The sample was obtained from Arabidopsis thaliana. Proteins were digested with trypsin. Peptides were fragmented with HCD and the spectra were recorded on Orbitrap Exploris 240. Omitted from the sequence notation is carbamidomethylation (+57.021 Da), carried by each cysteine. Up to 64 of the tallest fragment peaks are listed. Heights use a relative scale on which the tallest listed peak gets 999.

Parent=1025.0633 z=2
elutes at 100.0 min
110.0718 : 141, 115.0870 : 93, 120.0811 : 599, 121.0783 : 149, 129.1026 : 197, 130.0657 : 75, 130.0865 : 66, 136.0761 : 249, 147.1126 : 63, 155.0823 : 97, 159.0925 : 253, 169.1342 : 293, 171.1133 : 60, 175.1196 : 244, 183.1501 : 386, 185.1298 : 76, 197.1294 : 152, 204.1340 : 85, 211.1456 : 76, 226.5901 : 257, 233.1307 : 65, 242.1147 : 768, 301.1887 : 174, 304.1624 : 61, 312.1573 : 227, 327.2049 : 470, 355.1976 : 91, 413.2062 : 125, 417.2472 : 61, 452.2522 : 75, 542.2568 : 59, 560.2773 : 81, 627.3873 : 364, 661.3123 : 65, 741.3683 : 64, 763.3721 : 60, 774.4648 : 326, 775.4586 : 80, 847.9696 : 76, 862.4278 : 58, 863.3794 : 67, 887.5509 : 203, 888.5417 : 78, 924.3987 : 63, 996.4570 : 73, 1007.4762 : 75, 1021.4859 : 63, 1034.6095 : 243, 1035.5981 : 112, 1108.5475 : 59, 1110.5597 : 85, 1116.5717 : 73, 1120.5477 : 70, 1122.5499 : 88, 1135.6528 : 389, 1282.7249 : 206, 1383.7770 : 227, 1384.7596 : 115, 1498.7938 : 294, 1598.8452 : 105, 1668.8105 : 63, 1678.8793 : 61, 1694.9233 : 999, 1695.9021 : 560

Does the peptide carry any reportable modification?
Nope.

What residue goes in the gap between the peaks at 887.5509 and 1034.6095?
For a gap of 147.0586, the match is phenylalanine (F), with residue mass 147.0684.

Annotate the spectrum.
175.1196 y1; 304.1624 y2; 417.2472 y3; 627.3873 y5; 774.4648 y6; 887.5509 y7; 1034.6095 y8; 1135.6528 y9; 1282.7249 y10; 1383.7770 y11; 1498.7938 y12; 1694.9233 y14; 847.9696 y14^2; 242.1147 b3; 355.1976 b4; 452.2522 b5; 327.2049 a4; 155.0823 int GP; 169.1342 int PV-CO; 183.1501 int PL-CO; 197.1294 int PV; 211.1456 int PL; 312.1573 int PVD; 413.2062 int PVDT; 560.2773 int PVDTF; 120.0811 immonium F

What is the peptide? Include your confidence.
SGPLPVDTFTFIFPILER
Confidence: 99%

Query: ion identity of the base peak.
m/z 1694.9233 represents y14, namely the last 14 residues (PVDTFTFIFPILER), charge 1+.

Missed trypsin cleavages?
Missed cleavages: none.